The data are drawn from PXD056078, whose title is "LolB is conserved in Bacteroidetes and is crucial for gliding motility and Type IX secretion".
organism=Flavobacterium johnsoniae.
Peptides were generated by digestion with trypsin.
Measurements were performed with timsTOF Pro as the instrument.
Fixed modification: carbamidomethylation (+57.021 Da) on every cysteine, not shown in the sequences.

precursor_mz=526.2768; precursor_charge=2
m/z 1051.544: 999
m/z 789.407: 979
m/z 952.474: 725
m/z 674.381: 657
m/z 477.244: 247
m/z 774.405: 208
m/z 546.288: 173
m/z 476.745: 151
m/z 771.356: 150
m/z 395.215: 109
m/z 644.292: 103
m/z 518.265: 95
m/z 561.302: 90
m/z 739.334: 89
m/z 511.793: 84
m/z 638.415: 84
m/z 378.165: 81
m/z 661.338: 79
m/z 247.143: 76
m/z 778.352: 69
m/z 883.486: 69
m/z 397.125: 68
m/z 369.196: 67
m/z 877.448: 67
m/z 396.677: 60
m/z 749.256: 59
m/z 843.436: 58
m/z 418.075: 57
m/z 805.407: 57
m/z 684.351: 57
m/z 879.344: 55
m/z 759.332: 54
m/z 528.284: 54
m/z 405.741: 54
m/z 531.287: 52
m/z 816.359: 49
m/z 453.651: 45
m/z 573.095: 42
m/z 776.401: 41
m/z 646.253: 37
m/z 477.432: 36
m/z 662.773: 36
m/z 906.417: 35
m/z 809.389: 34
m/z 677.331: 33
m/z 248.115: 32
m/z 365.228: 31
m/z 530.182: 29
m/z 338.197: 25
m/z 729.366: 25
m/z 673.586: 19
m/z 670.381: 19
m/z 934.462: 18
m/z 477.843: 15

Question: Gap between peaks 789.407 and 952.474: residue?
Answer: The two peaks differ by 163.067; this matches tyrosine (Y), residue mass 163.063.

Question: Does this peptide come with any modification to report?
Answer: No, none to report.

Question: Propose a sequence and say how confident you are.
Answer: VYDIREEK - very strong

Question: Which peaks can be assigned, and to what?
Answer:
  378.165 b3
  395.215 y6(2+)
  476.745 y7(2+)
  561.302 y4
  674.381 y5
  776.401 b6
  789.407 y6
  934.462 y7-H2O
  952.474 y7
  1051.544 parent

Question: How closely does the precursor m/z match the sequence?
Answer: m/z (calc) = 526.2746; error = +4.2 ppm.